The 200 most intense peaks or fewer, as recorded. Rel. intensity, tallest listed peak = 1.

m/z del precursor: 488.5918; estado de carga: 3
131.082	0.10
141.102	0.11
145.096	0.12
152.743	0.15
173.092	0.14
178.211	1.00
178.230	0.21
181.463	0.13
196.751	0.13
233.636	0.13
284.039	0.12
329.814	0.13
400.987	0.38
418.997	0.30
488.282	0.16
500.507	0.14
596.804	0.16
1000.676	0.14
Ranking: {"TAVYSLHK(+114.04)SSTR": "uncertain, 60%"}
Peak labels: a2 at 145.096; b2 at 173.092; y9^2 at 596.804

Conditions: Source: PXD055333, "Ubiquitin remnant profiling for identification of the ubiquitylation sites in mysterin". Sample organism: Homo sapiens. The sample: strain: HEK293T; material: cells; genotype: mysterin RING finger and RZ finger mutant (H4014N/H4509A) overexpression; extract: K-ε-GG ubiquitin remnant peptide enrichment. The digest was prepared with trypsin. The spectra come from Orbitrap Fusion Lumos, and fragmentation was by HCD.